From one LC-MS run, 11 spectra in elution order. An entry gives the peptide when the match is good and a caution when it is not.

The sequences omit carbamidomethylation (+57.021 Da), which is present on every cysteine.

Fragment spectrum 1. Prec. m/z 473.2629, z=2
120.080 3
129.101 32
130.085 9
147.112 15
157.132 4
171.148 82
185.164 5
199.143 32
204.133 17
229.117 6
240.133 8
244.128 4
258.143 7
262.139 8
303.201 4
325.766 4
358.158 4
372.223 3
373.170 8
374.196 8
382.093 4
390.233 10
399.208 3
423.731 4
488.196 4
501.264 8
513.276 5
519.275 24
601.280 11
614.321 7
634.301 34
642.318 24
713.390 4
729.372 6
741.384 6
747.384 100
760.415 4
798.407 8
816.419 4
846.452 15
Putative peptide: VVLN(+0.98)EKDK
Confidence in the match: 0.99
PTMs: deamidation on N4; Precursor mass error: -7.0 ppm; Matched intensity: 79%; Backbone bonds with an ion: 7 of 7; Stretches of unproven order: none
Identified fragments: y1-H2O at 129.101, y1-NH3 at 130.085, y1 at 147.112, a2 at 171.148, b2 at 199.143, internal-LN(+0.98) at 229.117, internal-EK-H2O at 240.133, y2-H2O at 244.128, internal-EK at 258.143, y2 at 262.139, internal-LN(+0.98)E at 358.158, y3-H2O at 372.223, internal-N(+0.98)EK at 373.170, y6++ at 374.196, y3 at 390.233, y7++ at 423.731, internal-N(+0.98)EKD at 488.196, y4-H2O at 501.264, y4 at 519.275, y5 at 634.301, y6-H2O at 729.372, y6 at 747.384, y7 at 846.452

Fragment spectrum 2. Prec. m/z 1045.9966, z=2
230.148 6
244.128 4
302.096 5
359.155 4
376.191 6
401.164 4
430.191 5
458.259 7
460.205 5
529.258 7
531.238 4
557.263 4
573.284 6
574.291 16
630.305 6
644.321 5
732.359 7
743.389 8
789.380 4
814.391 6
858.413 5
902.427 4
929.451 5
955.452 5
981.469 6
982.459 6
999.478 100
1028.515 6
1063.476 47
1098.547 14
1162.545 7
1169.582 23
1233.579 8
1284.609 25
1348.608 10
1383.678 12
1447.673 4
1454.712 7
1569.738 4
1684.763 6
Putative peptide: ITKDDAVN(+0.98)AVPSM(+15.99)GTPTGGSR
Confidence in the match: 0.98
PTMs: deamidation on N8 and oxidation on M13; Precursor mass error: -7.8 ppm; Matched intensity: 86%; Backbone bonds with an ion: 10 of 20; Stretches of unproven order: I1-D4, P11-M13, G14-T15, P16-T17, G18-R21
Identified fragments: internal-DDA at 302.096, internal-KDD at 359.155, y4 at 376.191, internal-DDAV at 401.164, internal-KDDA at 430.191, b4 at 458.259, y6-NH3 at 557.263, b5 at 573.284, y6 at 574.291, b6 at 644.321, y8 at 732.359, b7 at 743.389, b8 at 858.413, y10-CH4SO at 902.427, b9 at 929.451, y11-CH4SO at 999.478, b10 at 1028.515, y11 at 1063.476, y12-CH4SO at 1098.547, y12 at 1162.545, y13-CH4SO at 1169.582, y13 at 1233.579, y14-CH4SO at 1284.609, y14 at 1348.608, y15-CH4SO at 1383.678, y15 at 1447.673, y16-CH4SO at 1454.712, y17-CH4SO at 1569.738, y18-CH4SO at 1684.763

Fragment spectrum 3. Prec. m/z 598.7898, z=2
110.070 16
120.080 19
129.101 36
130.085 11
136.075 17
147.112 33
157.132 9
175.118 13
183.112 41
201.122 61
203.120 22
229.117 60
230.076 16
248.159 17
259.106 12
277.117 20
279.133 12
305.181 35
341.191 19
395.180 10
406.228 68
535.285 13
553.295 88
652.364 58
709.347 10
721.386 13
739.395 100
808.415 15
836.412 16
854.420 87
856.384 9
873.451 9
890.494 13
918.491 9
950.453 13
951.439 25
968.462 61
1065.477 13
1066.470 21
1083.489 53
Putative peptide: LDNN(+0.98)SVFTGTK
Confidence in the match: 0.98
PTMs: deamidation on N4; Precursor mass error: -5.9 ppm; Matched intensity: 78%; Backbone bonds with an ion: 10 of 10; Stretches of unproven order: none
Identified fragments: imm. F at 120.080, y1-H2O at 129.101, y1-NH3 at 130.085, y1 at 147.112, a2 at 201.122, b2 at 229.117, internal-DN at 230.076, y2 at 248.159, y3 at 305.181, y4 at 406.228, y5-H2O at 535.285, y5 at 553.295, y6 at 652.364, y7-H2O at 721.386, y7 at 739.395, y8-H2O at 836.412, y8 at 854.420, y9-H2O at 950.453, y9-NH3 at 951.439, y9 at 968.462, y10-H2O at 1065.477, y10-NH3 at 1066.470, y10 at 1083.489

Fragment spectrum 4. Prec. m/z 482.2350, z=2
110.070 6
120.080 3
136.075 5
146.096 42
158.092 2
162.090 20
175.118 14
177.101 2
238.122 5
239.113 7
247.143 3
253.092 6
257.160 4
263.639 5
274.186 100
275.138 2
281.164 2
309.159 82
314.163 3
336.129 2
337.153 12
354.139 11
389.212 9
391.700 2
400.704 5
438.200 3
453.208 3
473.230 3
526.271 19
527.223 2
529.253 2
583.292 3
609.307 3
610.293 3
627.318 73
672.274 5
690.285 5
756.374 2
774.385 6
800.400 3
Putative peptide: (+26.02)-YFTHDVR
Confidence in the match: 0.85
PTMs: an acetaldehyde adduct on the N-terminus; Precursor mass error: -5.8 ppm; Matched intensity: 85%; Backbone bonds with an ion: 6 of 6; Stretches of unproven order: none
Identified fragments: imm. H at 110.070, imm. F at 120.080, imm. Y at 136.075, y1-NH3 at 158.092, a1 at 162.090, y1 at 175.118, internal-TH at 239.113, internal-HD at 253.092, y2-NH3 at 257.160, y4++ at 263.639, y2 at 274.186, a2 at 309.159, y5++ at 314.163, internal-THD-H2O at 336.129, b2 at 337.153, internal-THD at 354.139, y3 at 389.212, b3 at 438.200, internal-THDV at 453.208, precursor-H2O++ at 473.230, y4 at 526.271, y5-H2O at 609.307, y5-NH3 at 610.293, y5 at 627.318, b5-H2O at 672.274, b5 at 690.285, y6-H2O at 756.374, y6 at 774.385

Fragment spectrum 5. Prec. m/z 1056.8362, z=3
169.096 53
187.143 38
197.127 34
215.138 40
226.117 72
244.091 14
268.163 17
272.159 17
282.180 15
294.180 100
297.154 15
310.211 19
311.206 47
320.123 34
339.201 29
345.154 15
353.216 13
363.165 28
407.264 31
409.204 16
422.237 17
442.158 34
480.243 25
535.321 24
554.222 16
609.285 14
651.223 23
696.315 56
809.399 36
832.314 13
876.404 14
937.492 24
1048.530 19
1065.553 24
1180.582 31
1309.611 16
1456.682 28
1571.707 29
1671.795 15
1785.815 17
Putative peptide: LTLGPAIAN(+0.98)GFYYDVDFEDQKISEADFK isolated at M+1
Confidence in the match: 0.90
PTMs: deamidation on N9; Matched intensity: 79%; Backbone bonds with an ion: 14 of 27; Stretches of unproven order: L1-T2, L3-Y13, D14-V15, F27-K28
Identified fragments: internal-PA at 169.096, a2 at 187.143, b2-H2O at 197.127, b2 at 215.138, internal-GPA at 226.117, internal-DQ at 244.091, internal-LGP at 268.163, internal-TLG at 272.159, internal-PAI at 282.180, y2 at 294.180, b3-H2O at 310.211, internal-N(+0.98)GF at 320.123, internal-LGPA at 339.201, internal-PAIA at 353.216, y3 at 409.204, internal-YYD at 442.158, y4 at 480.243, b6-H2O at 535.321, y5 at 609.285, y6 at 696.315, y7 at 809.399, y8 at 937.492, y9-NH3 at 1048.530, y9 at 1065.553, y10 at 1180.582, y11 at 1309.611, y12 at 1456.682, y13 at 1571.707, y15 at 1785.815

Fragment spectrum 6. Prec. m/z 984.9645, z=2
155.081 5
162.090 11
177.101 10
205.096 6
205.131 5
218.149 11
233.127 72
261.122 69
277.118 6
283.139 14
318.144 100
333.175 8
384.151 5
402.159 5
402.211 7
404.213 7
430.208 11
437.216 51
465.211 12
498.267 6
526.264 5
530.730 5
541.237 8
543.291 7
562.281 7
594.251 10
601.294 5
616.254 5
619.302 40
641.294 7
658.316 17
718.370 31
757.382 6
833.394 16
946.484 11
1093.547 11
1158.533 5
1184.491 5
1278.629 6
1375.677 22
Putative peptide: (+26.02)-YAGFEPANFLDVGGTADAK
Confidence in the match: 0.90
PTMs: an acetaldehyde adduct on the N-terminus; Precursor mass error: -6.1 ppm; Matched intensity: 88%; Backbone bonds with an ion: 14 of 18; Stretches of unproven order: Y1-A2, A7-N8, G14-T15, A18-K19
Identified fragments: a1 at 162.090, internal-GF-CO at 177.101, internal-GF at 205.096, y2 at 218.149, a2 at 233.127, b2 at 261.122, internal-FE at 277.118, internal-PAN at 283.139, b3 at 318.144, y3 at 333.175, y4 at 404.213, internal-PANF at 430.208, a4 at 437.216, b4 at 465.211, internal-PANFL at 543.291, y6 at 562.281, b5 at 594.251, y7-H2O at 601.294, y7 at 619.302, internal-PANFLD at 658.316, y8 at 718.370, y9 at 833.394, y10 at 946.484, y11 at 1093.547, y13 at 1278.629, y14 at 1375.677

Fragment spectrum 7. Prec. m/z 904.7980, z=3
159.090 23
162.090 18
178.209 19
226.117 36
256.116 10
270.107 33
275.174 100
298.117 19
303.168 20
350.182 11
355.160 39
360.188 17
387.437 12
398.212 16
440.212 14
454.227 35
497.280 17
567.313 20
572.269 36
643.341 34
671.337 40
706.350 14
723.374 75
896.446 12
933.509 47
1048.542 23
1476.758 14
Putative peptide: (+26.02)-YLGPDVPQEVLLWQDPIPEVNHK
Confidence in the match: 0.40
Identified fragments: imm. W at 159.090, a1 at 162.090, internal-PQ at 226.117, internal-GPD at 270.107, a2 at 275.174, b2 at 303.168, internal-PQE at 355.160, b3 at 360.188, y3 at 398.212, internal-DVPQ at 440.212, internal-VPQE at 454.227, y4 at 497.280, internal-PQEVL at 567.313, b5 at 572.269, a6 at 643.341, b6 at 671.337, y6-NH3 at 706.350, y6 at 723.374, b8 at 896.446, y8 at 933.509, y9 at 1048.542

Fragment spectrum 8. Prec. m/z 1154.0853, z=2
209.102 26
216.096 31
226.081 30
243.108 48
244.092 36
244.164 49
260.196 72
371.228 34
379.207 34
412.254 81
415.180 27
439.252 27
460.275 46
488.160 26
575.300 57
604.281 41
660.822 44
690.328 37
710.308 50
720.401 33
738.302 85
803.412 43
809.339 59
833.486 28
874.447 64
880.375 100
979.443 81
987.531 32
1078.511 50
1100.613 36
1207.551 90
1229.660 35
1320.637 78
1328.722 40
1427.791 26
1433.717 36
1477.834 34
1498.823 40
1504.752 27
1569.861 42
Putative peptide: DEN(+0.98)QLHAAVVELIALDDAEIK
Confidence in the match: 0.65
Competing matches: DENQ(+0.98)LHAAVVELIALDDAEIK [0.30]
The peaks do not settle the modification site.
Identified fragments, assuming the first: internal-HA at 209.102, internal-N(+0.98)Q-CO at 216.096, internal-N(+0.98)Q at 244.092, y2 at 260.196, y3-H2O at 371.228, internal-QLH at 379.207, internal-ALDD at 415.180, y4 at 460.275, b4 at 488.160, y5 at 575.300, b11++ at 604.281, b12++ at 660.822, y6 at 690.328, a6 at 710.308, b6 at 738.302, y7 at 803.412, b7 at 809.339, y8 at 874.447, b8 at 880.375, b9 at 979.443, y9 at 987.531, b10 at 1078.511, y10 at 1100.613, b11 at 1207.551, y11 at 1229.660, b12 at 1320.637, y12 at 1328.722, y13 at 1427.791, b13 at 1433.717, y14 at 1498.823, b14 at 1504.752, y15 at 1569.861

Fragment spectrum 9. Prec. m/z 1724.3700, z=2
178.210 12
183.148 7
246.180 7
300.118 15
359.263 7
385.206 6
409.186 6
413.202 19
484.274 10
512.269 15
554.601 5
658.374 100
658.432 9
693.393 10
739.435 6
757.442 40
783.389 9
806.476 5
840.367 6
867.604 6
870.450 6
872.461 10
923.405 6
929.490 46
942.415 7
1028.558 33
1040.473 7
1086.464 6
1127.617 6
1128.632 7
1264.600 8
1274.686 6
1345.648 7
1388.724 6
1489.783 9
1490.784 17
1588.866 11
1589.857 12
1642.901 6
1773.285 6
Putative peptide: GGWGQGN(+0.98)SLTVINSATNTVVTNFVVGDVPSDLVK isolated at M+1
Confidence in the match: 0.60
Competing matches: GGWGQ(+0.98)GNSLTVINSATNTVVTNFVVGDVPSDLVK isolated at M+1 [0.15]
Identified fragments, assuming the first: y2 at 246.180, internal-PSD at 300.118, y3 at 359.263, internal-PSDL at 413.202, internal-PSDLV at 512.269, y6 at 658.374, y7-H2O at 739.435, y7 at 757.442, b9-H2O at 840.367, y8 at 872.461, y9 at 929.490, y10 at 1028.558, b11-H2O at 1040.473, y11 at 1127.617, y12 at 1274.686, y13 at 1388.724, y14 at 1489.783, y14 13C at 1490.784, y15 at 1588.866, y15 13C at 1589.857

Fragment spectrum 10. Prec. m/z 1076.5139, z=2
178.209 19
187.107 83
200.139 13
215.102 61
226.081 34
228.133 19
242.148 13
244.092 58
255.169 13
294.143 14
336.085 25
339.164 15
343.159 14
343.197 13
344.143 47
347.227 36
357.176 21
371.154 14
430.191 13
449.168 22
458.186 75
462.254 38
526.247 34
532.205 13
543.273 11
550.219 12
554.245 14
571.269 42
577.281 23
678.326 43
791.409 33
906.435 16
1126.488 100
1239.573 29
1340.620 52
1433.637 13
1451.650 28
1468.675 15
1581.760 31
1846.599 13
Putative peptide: DVENILQTLGM(+31.99)DLTDDSIK
Confidence in the match: 0.90
PTMs: dioxidation on M11; Precursor mass error: -5.6 ppm; Matched intensity: 88%; Backbone bonds with an ion: 14 of 18; Stretches of unproven order: D1-V2, G10-M11, S17-K19
Identified fragments: a2 at 187.107, internal-NI-CO at 200.139, b2 at 215.102, internal-EN-H2O at 226.081, internal-NI at 228.133, internal-LQ at 242.148, internal-EN at 244.092, internal-GM(+31.99)D at 336.085, internal-ENI-H2O at 339.164, internal-VEN at 343.159, internal-LQT at 343.197, b3 at 344.143, y3 at 347.227, internal-ENI at 357.176, a4 at 430.191, internal-LGM(+31.99)D at 449.168, b4 at 458.186, y4 at 462.254, a5 at 543.273, b5-NH3 at 554.245, b5 at 571.269, y5 at 577.281, y6 at 678.326, y7 at 791.409, y8 at 906.435, y10 at 1126.488, y11 at 1239.573, y12 at 1340.620, y13-NH3 at 1451.650, y13 at 1468.675, y14 at 1581.760

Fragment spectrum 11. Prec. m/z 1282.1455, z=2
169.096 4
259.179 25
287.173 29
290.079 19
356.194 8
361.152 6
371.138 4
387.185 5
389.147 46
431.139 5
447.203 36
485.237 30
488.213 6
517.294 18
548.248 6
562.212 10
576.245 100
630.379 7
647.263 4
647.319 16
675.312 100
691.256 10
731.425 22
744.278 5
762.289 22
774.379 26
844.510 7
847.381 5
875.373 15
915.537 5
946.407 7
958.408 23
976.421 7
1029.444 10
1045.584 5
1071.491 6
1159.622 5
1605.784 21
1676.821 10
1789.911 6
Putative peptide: (+26.02)-LFCEVVIAPAYDDEAITILQEK
Confidence in the match: 0.90
PTMs: an acetaldehyde adduct on the N-terminus; Precursor mass error: -6.4 ppm; Matched intensity: 78%; Backbone bonds with an ion: 13 of 21; Stretches of unproven order: L1-F2, P9-D12, D13-E14, L19-K22
Identified fragments: internal-AP at 169.096, a2 at 259.179, b2 at 287.173, internal-CE at 290.079, internal-CEV-H2O at 371.138, y3-NH3 at 387.185, internal-CEV at 389.147, internal-DDEA at 431.139, b3 at 447.203, internal-CEVV at 488.213, y4 at 517.294, a4 at 548.248, internal-PAYDD at 562.212, b4 at 576.245, y5 at 630.379, a5 at 647.319, b5 at 675.312, internal-PAYDDE at 691.256, y6 at 731.425, b6 at 774.379, y7 at 844.510, y8 at 915.537, y10 at 1159.622, y14 at 1605.784, y15 at 1676.821, y16 at 1789.911

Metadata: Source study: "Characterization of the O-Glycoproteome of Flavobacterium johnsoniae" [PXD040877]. The sample was taken from Flavobacterium johnsoniae UW101. Conditions of this sample: strain: UW101; material: soluble fraction; extract: SDS-PAGE gel bands, trypsin digest. Protein digestion was performed with trypsin. The measurements were made on Orbitrap Fusion Lumos.